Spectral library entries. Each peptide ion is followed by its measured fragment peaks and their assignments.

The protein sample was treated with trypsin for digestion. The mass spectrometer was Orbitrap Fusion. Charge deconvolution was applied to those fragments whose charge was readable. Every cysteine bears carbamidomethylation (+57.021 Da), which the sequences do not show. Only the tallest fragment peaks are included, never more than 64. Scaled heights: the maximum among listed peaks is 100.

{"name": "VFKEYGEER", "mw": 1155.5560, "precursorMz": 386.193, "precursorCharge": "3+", "Mz": [102.0549, 110.0714, 112.0758, 120.0812, 128.1066, 129.1023, 130.0865, 136.0760, 141.0654, 143.1180, 147.1127, 153.8531, 157.1339, 158.0923, 159.0759, 160.0422, 173.1278, 175.1188, 176.0203, 184.1521, 187.1083, 187.1434, 192.0148, 192.9995, 209.1401, 211.1442, 213.0874, 219.1492, 221.7267, 221.7508, 231.1528, 248.9322, 274.9516, 276.1725, 304.1614, 322.8116, 339.9003, 351.0504, 368.0728, 403.9637, 421.2588, 430.2635, 446.2699, 490.2254, 529.2538, 536.2898, 560.3123, 561.3010, 565.7396, 570.2566, 609.2920, 635.3491, 653.2880, 658.3478, 671.3077, 683.6040, 764.3123, 782.3319, 910.4253], "i": [7.8, 52.5, 5.0, 41.1, 3.1, 100.0, 7.2, 25.3, 4.8, 4.8, 8.2, 2.6, 8.2, 7.2, 6.6, 6.9, 3.3, 39.0, 6.3, 2.9, 2.9, 3.2, 11.8, 29.6, 14.9, 6.7, 5.4, 8.7, 2.2, 2.7, 4.0, 4.6, 3.1, 3.5, 12.8, 2.8, 14.2, 5.7, 18.2, 14.4, 6.5, 6.9, 8.3, 10.8, 3.6, 7.4, 6.5, 8.7, 2.8, 7.3, 7.1, 7.6, 24.8, 29.3, 3.7, 2.8, 3.1, 41.9, 11.9], "label": ["immonium E", "", "", "immonium F", "", "", "", "immonium Y", "", "", "", "", "", "y1-NH3", "", "", "", "y1", "", "", "", "", "", "", "", "", "", "a2", "", "", "", "", "", "", "y2", "", "", "", "", "", "", "", "", "y4", "y8++", "", "", "", "", "", "", "", "y5", "", "", "", "", "y6", "y7"]}
Estimated confidence: confident, 99%